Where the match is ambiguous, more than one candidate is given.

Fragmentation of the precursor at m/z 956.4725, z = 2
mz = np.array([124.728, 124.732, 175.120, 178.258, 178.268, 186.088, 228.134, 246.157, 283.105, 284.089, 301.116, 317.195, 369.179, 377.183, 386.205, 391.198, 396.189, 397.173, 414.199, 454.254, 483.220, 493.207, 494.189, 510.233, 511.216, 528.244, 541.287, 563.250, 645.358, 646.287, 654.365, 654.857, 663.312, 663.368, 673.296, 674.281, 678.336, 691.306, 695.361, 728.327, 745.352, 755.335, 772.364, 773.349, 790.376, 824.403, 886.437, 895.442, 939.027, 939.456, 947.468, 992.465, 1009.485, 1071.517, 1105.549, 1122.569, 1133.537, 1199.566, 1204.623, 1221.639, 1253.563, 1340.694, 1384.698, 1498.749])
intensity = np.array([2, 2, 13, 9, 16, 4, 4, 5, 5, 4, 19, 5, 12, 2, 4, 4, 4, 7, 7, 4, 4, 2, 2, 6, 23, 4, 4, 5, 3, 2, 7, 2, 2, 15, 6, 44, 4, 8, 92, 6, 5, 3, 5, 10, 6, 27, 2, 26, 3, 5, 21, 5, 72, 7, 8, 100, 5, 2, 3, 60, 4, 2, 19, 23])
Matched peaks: [(175.12, "y1"), (246.16, "y2"), (317.20, "y3"), (454.25, "y4"), (541.29, "y5"), (695.36, "y7"), (824.40, "y8"), (895.44, "y9"), (1009.49, "y10"), (1122.57, "y11"), (1221.64, "y12"), (1384.70, "y13"), (1498.75, "y14"), (186.09, "b2"), (301.12, "b3"), (414.20, "b4"), (528.24, "b5"), (691.31, "b6"), (790.38, "b7"), (678.34, "y7-NH3"), (992.47, "y10-NH3"), (1105.55, "y11-NH3"), (283.11, "b3-H2O"), (284.09, "b3-NH3"), (396.19, "b4-H2O"), (397.17, "b4-NH3"), (510.23, "b5-H2O"), (511.22, "b5-NH3"), (673.30, "b6-H2O"), (674.28, "b6-NH3"), (772.36, "b7-H2O"), (773.35, "b7-NH3"), (886.44, "b8-NH3"), (1071.52, "b10-NH3"), (1199.57, "b11-H2O"), (386.21, "a4"), (663.31, "a6"), (947.47, "precursor-H2O++"), (228.13, "internal IN"), (377.18, "internal NYV"), (391.20, "internal INY")]
Sequence: QGDINYVLNAEPGSHAAR (prob. 99%)
Modifications: none | Chemical formula: C81H126N26O28 | Mass error: +3.6 ppm | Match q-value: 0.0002 | Taxon: Rhizobium etli

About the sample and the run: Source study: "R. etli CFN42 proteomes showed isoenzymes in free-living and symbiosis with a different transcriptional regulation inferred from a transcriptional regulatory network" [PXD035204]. Taxon: Rhizobium etli CFN 42. The sample was digested using trypsin. The peptide ions were fragmented by HCD; the mass spectrometer was LTQ.